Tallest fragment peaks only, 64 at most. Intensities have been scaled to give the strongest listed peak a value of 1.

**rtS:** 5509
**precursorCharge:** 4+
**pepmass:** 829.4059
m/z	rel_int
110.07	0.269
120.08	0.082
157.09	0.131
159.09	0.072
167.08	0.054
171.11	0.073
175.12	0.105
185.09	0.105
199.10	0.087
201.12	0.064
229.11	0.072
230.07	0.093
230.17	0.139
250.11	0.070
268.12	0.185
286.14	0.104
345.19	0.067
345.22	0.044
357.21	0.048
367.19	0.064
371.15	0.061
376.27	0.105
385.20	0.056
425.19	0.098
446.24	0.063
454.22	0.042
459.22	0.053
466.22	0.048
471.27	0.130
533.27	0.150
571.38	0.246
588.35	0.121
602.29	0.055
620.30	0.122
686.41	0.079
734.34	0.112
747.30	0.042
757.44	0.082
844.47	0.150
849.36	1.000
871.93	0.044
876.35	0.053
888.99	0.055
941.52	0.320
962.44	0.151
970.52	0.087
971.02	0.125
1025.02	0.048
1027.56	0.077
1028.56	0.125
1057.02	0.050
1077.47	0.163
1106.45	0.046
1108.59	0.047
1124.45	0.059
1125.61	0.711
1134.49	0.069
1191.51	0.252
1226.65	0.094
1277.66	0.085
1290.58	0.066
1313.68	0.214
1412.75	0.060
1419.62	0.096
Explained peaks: internal GV at 157.09, internal PS-H2O at 167.08, internal LG at 171.11, y1 at 175.12, internal PS at 185.09, internal PT at 199.10, internal TV at 201.12, internal DI at 229.11, internal ND at 230.07, tag ion at 230.17, internal IN[Deamidated]G at 286.14, b1 at 345.19, y3 at 345.22, internal PSAD at 371.15, internal PSTV at 385.20, b2 at 446.24, y9++ at 471.27, b3 at 533.27, y5 at 571.38, b4-H2O at 602.29, b4 at 620.30, y6 at 686.41, b5 at 734.34, y7 at 757.44, y8 at 844.47, b6 at 849.36, y9 at 941.52, b7 at 962.44, y10 at 1028.56, b8 at 1077.47, y11-NH3 at 1108.59, y11 at 1125.61, b9 at 1134.49, b10 at 1191.51, y12 at 1226.65, b11 at 1290.58, y13 at 1313.68, y14 at 1412.75, b12 at 1419.62
Match: [TMT6plex]-DTSSNDIN[Deamidated]GGVEPTPSTVSTPSPSADLLGLR, probability 99%
Mods: a TMT 6/10/11-plex tag on the N-terminus and deamidation on N8 | Calculated monoisotopic mass: 3313.6364 Da | Mass error: -12.6 ppm | Intensity explained: 74% | Backbone bonds with an ion: 24 of 30 | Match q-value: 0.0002

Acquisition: This sample is of Mus musculus origin. Sample details: run type: fraction series; material: striatum; mixed conditions: vehicle + L-dopa and sitagliptin + L-dopa; fraction: fraction 05. The proteins underwent trypsin digestion. Instrument = Orbitrap Exploris 240; fragmentation = HCD.